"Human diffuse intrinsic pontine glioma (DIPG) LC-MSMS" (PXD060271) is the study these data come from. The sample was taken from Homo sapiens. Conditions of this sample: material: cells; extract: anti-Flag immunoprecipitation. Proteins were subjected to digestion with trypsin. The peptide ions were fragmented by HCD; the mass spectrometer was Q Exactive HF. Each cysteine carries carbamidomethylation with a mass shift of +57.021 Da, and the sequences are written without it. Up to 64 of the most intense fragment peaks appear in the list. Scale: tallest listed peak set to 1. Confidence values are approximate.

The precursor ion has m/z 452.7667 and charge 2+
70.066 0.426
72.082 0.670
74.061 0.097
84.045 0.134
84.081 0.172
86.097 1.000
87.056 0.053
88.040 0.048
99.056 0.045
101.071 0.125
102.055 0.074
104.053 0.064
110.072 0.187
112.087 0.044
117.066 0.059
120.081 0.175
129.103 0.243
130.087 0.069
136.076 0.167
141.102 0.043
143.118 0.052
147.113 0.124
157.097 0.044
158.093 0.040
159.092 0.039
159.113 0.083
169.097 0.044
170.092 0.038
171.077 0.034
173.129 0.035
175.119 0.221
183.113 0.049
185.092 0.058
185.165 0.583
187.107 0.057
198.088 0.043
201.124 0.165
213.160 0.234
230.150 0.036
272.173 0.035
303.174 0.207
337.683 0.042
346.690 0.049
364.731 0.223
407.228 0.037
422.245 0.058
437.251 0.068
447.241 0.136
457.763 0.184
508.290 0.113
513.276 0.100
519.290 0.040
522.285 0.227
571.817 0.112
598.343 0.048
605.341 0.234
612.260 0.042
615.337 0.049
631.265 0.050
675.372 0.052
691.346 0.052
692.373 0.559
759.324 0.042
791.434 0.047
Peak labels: imm. P (70.066), imm. V (72.082), imm. L/I (86.097), imm. R-NH3 (112.087), imm. Y (136.076), int PA-CO (141.102), int SP-CO (157.097), y1-NH3+ (158.093), int VS-CO (159.113), int PA (169.097), y1+ (175.119), int SP (185.092), a2+ (185.165), int VS (187.107), b2+ (213.160), y5++ (303.174), y6-H2O++ (337.683), y6++ (346.690), y3+ (437.251), y4+ (508.290), y5+ (605.341), y6+ (692.373)
Candidate: LVSPAYVR [99%]
Error: +1.2 ppm; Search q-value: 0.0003; Protein match: O-phosphoseryl-tRNA(Sec) selenium transferase (SEPSECS, Q9HD40); Species: Homo sapiens